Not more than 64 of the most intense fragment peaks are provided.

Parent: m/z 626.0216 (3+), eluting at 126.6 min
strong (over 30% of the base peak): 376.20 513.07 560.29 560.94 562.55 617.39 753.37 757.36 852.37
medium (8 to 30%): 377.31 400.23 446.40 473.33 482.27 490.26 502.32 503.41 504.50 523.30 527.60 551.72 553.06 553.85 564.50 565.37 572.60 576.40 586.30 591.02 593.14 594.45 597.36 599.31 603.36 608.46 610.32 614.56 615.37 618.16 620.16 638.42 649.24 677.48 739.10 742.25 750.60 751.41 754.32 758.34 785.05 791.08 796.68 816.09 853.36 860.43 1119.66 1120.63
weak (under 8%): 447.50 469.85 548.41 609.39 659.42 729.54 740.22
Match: ANVDK(tmt)PGLVDDFK(tmt) (almost certain)
Modified residues: a TMT 6/10/11-plex tag on K5 and a TMT 6/10/11-plex tag on K13
Chemical formula: C79[13C]8H140N18[15N]2O25
Intensity explained: 51%
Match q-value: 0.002
Order taken from the database: A1-V3, P6-L8
Peak annotations: {"b9^2+": 562.55, "y8^2+": 560.29, "b5": 757.36, "y4": 753.37, "y1": 376.20, "b8^2+": 513.07, "y5": 852.37, "y10^2+": 796.68, "b5 isotope": 758.34, "y2": 523.30, "y9^2+": 739.10, "y4 isotope": 754.32, "y3": 638.42, "y8": 1119.66, "b11^2+": 677.48, "y5 isotope": 853.36, "y8 isotope": 1120.63, "y1 isotope": 377.31, "b4": 400.23, "a5": 729.54}

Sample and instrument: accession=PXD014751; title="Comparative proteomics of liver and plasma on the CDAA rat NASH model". This sample is of Rattus norvegicus origin. Recorded for this sample: strain: Han Wistar (RjHan:WI); time: 12 weeks on diet; diet: CDAA and CSAA animals mixed in one TMT plex. The digestion used trypsin. Acquisition details: instrument Orbitrap Fusion Lumos, fragmentation CID. MS2 resolution: low (0.5 m/z tolerance).